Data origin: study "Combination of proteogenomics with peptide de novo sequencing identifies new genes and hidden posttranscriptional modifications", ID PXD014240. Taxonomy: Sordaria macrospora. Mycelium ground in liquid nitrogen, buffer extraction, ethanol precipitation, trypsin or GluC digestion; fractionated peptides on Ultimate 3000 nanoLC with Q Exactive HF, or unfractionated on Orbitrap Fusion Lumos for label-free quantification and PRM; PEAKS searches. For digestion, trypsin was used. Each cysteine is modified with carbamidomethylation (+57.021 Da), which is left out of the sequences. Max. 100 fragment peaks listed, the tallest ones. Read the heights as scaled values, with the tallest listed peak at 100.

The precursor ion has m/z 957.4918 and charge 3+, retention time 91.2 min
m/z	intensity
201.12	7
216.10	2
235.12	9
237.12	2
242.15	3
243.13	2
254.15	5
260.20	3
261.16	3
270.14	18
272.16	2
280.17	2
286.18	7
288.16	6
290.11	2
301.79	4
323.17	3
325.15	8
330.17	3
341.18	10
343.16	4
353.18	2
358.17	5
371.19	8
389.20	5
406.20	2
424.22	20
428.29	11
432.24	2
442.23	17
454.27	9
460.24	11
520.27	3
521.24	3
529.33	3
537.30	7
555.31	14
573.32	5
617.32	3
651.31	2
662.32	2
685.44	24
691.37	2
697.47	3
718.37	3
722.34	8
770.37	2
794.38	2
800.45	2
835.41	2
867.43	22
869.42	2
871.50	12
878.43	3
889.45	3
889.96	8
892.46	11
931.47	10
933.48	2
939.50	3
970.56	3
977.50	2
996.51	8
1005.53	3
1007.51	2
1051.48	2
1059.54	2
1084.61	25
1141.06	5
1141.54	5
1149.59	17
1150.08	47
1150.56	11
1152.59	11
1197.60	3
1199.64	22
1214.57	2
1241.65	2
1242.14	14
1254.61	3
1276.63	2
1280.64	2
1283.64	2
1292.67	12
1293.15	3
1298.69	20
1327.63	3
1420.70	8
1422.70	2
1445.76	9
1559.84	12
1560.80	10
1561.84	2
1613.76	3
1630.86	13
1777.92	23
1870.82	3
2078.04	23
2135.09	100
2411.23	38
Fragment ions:
260.20 y(2)
428.29 y(4)
529.33 y(5)
685.44 y(6)
800.45 y(7)
871.50 y(8)
970.56 y(9)
1084.61 y(10)
1199.64 y(11)
1298.69 y(12)
1445.76 y(13)
1559.84 y(14)
1630.86 y(15)
1777.92 y(16)
889.45 y(16)(2+)
2078.04 y(19)
2135.09 y(20)
1149.59 y(21)(2+)
2411.23 y(22)
1241.65 y(23)(2+)
288.16 b(3)
389.20 b(4)
460.24 b(5)
573.32 b(6)
1059.54 y(20)-NH3(2+)
1141.06 y(21)-NH3(2+)
1197.60 y(22)-NH3(2+)
1283.64 y(24)-NH3(2+)
270.14 b(3)-H2O
371.19 b(4)-H2O
442.23 b(5)-H2O
555.31 b(6)-H2O
718.37 b(7)-H2O
432.24 a(5)
201.12 internal-VT
254.15 internal-VTA-H2O
272.16 internal-VTA
286.18 internal-TAL
358.17 internal-GSNV
Matches:
#1 TSVTALYGSNVFANFVDNVADRTPALK	0.99
Mods: none; Formula: C128H200N34O41; Calculated monoisotopic mass: 2869.4610 Da; Protein's organism: Sordaria macrospora; Measured neutral mass: 2869.454 Da; Order not fixed by the main ion series: T1-V3, S9-V11, P24-A25, L26-K27